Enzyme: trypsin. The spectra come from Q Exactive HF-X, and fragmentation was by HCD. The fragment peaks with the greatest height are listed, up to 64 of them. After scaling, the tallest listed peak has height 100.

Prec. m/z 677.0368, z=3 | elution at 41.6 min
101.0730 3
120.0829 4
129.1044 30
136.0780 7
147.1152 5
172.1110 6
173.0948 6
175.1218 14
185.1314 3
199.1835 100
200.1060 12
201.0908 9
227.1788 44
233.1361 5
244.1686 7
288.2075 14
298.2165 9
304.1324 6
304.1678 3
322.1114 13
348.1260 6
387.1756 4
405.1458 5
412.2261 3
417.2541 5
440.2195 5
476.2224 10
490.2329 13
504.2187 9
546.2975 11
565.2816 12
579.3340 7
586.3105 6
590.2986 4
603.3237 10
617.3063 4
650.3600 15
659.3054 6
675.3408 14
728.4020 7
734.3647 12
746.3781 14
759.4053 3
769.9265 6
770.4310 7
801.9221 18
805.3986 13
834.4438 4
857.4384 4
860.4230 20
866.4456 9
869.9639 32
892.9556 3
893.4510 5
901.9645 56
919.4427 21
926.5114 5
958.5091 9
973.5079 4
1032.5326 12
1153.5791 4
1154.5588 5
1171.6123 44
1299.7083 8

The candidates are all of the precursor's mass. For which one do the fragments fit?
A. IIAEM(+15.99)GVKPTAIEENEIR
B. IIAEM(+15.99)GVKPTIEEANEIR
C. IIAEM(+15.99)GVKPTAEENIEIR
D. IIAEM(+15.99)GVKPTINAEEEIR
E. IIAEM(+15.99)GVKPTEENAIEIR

Candidate D. Matched fragment ions of the b and y series: 14 for A, 15 for B, 14 for C, 18 for D and 14 for E.

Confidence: confident
Assigned peaks: 199.1835 is a2; 901.9645 is y16^2; 227.1788 is b2; 1171.6123 is y10; 869.9639 is y16-CH4SO^2; 860.4230 is y7; 801.9221 is y14^2; 650.3600 is y11^2; 288.2075 is y2; 175.1218 is y1; 675.3408 is y5; 746.3781 is y6; 546.2975 is y4; 201.0908 is internal AE; 866.4456 is y15^2; 958.5091 is y17^2; 298.2165 is b3; 1299.7083 is y11; 728.4020 is y13^2; 770.4310 is y14-CH4SO^2 iso1; 348.1260 is internal AEM(+15.99); 769.9265 is y14-CH4SO^2; 586.3105 is y10^2; 173.0948 is internal AE-CO; 417.2541 is y3; 926.5114 is y17-CH4SO^2; 893.4510 is y16-NH3^2; 857.4384 is y15-H2O^2; 834.4438 is y15-CH4SO^2; 973.5079 is y8; 892.9556 is y16-H2O^2; 185.1314 is internal IA
Probably mixed in: SSM(+15.99)INAMLGEER, 2+, precursor 677.32. Ions: 304.1678 is y2; 322.1114 is b3; 490.2329 is y4; 734.3647 is y6; 805.3986 is y7; 919.4427 is y8; 1032.5326 is y9